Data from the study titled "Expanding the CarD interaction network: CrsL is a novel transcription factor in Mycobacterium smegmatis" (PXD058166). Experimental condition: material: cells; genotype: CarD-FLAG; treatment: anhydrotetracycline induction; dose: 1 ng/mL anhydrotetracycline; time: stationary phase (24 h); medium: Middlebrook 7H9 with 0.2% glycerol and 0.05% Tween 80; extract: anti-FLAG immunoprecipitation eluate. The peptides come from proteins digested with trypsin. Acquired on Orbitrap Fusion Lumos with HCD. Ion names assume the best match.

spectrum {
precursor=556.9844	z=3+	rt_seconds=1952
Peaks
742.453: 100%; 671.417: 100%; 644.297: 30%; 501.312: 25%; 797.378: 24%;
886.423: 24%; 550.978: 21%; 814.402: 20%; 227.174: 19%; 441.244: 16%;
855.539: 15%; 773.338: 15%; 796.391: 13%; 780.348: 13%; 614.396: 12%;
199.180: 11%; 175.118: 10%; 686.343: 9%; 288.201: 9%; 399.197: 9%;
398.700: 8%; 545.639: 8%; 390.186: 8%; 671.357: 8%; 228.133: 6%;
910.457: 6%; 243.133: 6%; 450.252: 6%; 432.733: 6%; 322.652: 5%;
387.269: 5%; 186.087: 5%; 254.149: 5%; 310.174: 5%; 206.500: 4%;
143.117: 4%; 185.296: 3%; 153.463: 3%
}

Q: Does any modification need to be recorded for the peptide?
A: No modifications to list.

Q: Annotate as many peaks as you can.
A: y1+ 175.118, int GQ 186.087, int LN 228.133, y2+ 288.201, y3+ 387.269, b8-H2O++ 398.700, y4+ 501.312, p-H2O+++ 550.978, y5+ 614.396, y6+ 671.417, b7+ 686.343, y7+ 742.453, b8-H2O+ 796.391, b8-NH3+ 797.378, b8+ 814.402, y8+ 855.539, b9-NH3+ 910.457

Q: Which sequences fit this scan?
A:
1. QATKEAGQIAGLNVLR [very strong]